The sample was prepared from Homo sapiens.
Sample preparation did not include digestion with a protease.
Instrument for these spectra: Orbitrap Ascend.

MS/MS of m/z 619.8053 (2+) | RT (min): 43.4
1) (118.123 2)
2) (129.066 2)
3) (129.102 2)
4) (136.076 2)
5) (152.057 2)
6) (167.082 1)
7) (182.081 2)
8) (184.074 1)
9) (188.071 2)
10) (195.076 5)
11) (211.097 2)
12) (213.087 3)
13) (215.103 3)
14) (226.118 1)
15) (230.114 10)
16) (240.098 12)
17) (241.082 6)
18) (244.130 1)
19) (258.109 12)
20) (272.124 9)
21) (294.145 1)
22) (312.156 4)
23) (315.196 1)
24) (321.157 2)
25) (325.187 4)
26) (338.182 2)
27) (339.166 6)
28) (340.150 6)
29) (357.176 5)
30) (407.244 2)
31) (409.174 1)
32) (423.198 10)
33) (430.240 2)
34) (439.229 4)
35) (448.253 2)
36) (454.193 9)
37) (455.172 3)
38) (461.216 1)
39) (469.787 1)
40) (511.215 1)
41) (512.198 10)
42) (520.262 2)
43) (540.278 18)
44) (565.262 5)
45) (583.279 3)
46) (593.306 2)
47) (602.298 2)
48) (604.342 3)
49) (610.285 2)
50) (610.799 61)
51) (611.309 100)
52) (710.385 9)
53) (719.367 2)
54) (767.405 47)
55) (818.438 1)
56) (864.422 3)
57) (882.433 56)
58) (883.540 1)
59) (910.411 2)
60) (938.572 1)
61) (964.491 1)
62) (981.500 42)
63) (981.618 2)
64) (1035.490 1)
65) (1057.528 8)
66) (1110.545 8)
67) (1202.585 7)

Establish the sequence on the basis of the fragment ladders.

The precursor ion (m/z 619.8053, charge 2+) has a neutral mass of 1237.596 Da.

y series, C-terminal end first, starting from the mass of water plus a proton (19.018):
y1 182.081: +163.063 = Y
y2 338.182: +156.101 = R
y3 439.229: +101.047 = T
y4 540.278: +101.049 = T
y5 611.309: +71.031 = A
y6 710.385: +99.076 = V
y7 767.405: +57.020 = G
y8 882.433: +115.028 = D
y9 981.500: +99.067 = V
y10 1110.545: +129.045 = E
Difference between MH+ and the last y ion: 128.06 = Q

b ladder, starting at 1.007 for a proton, read from the N-terminus:
b2 258.109: +257.102 = possibly A + W, or E + Q (order not shown)
b3 357.176: +99.067 = V
b(n) 1057.528: +700.352 = residues left unassigned
Between the last b ion and the whole peptide (MH+ - H2O): 163.06 = Y

The matching sequence is QEVDGVATTRY, which has a calculated mass of 1237.594 Da.

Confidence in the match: firm, 99%
Annotated peaks: [(136.076, "immonium Y"), (182.081, "y1"), (215.103, "internal VD"), (230.114, "a2"), (240.098, "b2-H2O"), (241.082, "b2-NH3"), (258.109, "b2"), (272.124, "internal VDG"), (321.157, "y2-NH3"), (338.182, "y2"), (339.166, "b3-H2O"), (340.150, "b3-NH3"), (357.176, "b3"), (430.240, "internal ATTR"), (439.229, "y3"), (454.193, "b4-H2O"), (511.215, "b5-H2O"), (512.198, "b5-NH3"), (520.262, "b10-H2O 2+"), (540.278, "y4"), (593.306, "y5-H2O"), (610.285, "b6-H2O"), (610.799, "precursor-H2O 2+"), (611.309, "y5"), (710.385, "y6"), (767.405, "y7"), (864.422, "y8-H2O"), (882.433, "y8"), (981.500, "y9"), (1057.528, "b10"), (1110.545, "y10")]